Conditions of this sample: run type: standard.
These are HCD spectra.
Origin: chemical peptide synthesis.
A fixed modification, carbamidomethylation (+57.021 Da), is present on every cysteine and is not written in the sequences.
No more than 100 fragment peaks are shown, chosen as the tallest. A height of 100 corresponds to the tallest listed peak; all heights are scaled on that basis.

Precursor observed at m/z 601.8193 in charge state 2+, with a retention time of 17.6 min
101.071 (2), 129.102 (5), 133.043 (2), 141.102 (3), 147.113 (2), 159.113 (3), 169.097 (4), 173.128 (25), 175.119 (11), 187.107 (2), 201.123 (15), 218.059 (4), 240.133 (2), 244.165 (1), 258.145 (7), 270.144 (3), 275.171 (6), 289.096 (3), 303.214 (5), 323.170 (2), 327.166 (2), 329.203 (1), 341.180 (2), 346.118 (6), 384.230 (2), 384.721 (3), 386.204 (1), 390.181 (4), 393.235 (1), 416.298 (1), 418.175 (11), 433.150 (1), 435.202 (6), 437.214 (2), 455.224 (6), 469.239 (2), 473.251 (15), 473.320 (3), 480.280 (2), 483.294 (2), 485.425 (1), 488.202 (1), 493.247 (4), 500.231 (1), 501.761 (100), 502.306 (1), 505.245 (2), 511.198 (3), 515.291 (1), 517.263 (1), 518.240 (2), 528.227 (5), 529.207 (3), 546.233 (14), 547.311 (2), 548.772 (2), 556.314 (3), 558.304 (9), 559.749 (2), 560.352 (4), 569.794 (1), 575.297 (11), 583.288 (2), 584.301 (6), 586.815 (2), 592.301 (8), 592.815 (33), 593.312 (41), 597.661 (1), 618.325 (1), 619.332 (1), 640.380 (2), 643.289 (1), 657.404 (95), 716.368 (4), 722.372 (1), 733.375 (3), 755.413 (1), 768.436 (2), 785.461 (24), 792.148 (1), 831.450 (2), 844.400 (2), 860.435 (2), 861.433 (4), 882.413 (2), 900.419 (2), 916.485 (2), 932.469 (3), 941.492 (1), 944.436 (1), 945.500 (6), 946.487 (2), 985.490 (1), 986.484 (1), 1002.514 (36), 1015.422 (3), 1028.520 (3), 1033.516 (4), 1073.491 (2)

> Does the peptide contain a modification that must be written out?
No.

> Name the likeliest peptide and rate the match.
SLGCQPSGLKR - 99%

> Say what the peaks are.
| m/z | ion |
|---|---|
| 175.119 | y1 +R |
| 303.214 | y2 +K |
| 416.298 | y3 +L |
| 473.320 | y4 +G |
| 560.352 | y5 +S |
| 657.404 | y6 +P |
| 329.203 | y6++ |
| 785.461 | y7 +Q |
| 393.235 | y7++ |
| 945.500 | y8 +C |
| 473.251 | y8++ |
| 1002.514 | y9 +G |
| 501.761 | y9++ |
| 558.304 | y10++ +L |
| 201.123 | b2 +SL |
| 258.145 | b3 +G |
| 418.175 | b4 +C |
| 546.233 | b5 +Q |
| 643.289 | b6 +P |
| 900.419 | b9 +SGL |
| 1028.520 | b10 +K |
| 640.380 | y6-NH3 |
| 768.436 | y7-NH3 |
| 384.230 | y7-H2O++ |
| 384.721 | y7-NH3++ |
| 985.490 | y9-NH3 |
| 493.247 | y9-NH3++ |
| 240.133 | b3-H2O |
| 528.227 | b5-H2O |
| 529.207 | b5-NH3 |
| 882.413 | b9-H2O |
| 173.128 | a2 |
| 390.181 | a4 |
| 518.240 | a5 |
| 592.815 | parent-H2O++ |
| 593.312 | parent-NH3++ |
| 218.059 | internal GC |
| 289.096 | internal CQ |
| 346.118 | internal GCQ |
| 483.294 | internal PSGLK |
| 101.071 | immonium Q |
| 133.043 | immonium C(cam) |

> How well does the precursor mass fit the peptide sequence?
The computed m/z is 601.8191; the error is therefore +0.3 ppm.

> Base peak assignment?
The ion observed at m/z 501.761 is y9++. It represents the last 9 residues (GCQPSGLKR), charge 2+.

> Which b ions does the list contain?
b2, b3, b4, b5, b6, b9 and b10.

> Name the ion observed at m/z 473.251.
You are looking at y8++ at m/z 473.251, which corresponds to the last 8 residues (CQPSGLKR), charge 2+.